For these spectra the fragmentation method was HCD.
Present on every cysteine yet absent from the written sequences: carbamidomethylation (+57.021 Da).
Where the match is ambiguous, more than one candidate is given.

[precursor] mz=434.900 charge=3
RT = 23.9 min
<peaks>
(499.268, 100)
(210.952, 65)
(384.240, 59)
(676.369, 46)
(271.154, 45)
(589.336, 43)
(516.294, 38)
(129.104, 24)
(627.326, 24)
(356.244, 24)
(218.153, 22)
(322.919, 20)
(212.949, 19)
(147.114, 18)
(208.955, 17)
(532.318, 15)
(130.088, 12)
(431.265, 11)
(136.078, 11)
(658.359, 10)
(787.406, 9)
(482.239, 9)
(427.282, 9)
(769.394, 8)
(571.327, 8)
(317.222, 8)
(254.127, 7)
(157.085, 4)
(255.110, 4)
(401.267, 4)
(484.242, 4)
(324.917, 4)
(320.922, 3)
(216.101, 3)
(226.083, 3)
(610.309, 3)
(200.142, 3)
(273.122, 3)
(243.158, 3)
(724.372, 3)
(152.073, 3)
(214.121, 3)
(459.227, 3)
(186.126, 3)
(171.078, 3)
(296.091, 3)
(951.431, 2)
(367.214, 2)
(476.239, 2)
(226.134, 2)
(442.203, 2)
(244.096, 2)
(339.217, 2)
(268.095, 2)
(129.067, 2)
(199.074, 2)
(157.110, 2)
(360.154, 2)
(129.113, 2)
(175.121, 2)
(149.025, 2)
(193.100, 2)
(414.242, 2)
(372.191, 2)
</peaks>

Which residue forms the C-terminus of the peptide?
Lysine (K)

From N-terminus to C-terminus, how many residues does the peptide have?
Its length is 12 residues.

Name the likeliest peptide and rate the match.
RNLDQSGTNVAK
Reliability: secure, 99%

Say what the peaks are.
y1	147.11
y2	218.15
y3	317.22
y4	431.27
y5	532.32
y6	589.34
y7	676.37
b2	271.15
b3	384.24
b4	499.27
b5	627.33
y1-H2O	129.10
y1-NH3	130.09
y2-H2O	200.14
y4-NH3	414.24
y6-H2O	571.33
y7-H2O	658.36
y8-NH3	787.41
b2-NH3	254.13
b3-NH3	367.21
b4-NH3	482.24
a1	129.11
a2	243.16
a3	356.24
int NV-CO	186.13
int NV	214.12
int QS	216.10
int DQ	244.10
int QSG-H2O	255.11
int QSG	273.12
int SGTN	360.15
int GTNV	372.19

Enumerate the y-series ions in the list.
y1, y2, y3, y4, y5, y6 and y7.

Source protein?
Apolipoprotein L2 (APOL2, Q9BQE5), residues 182 to 193.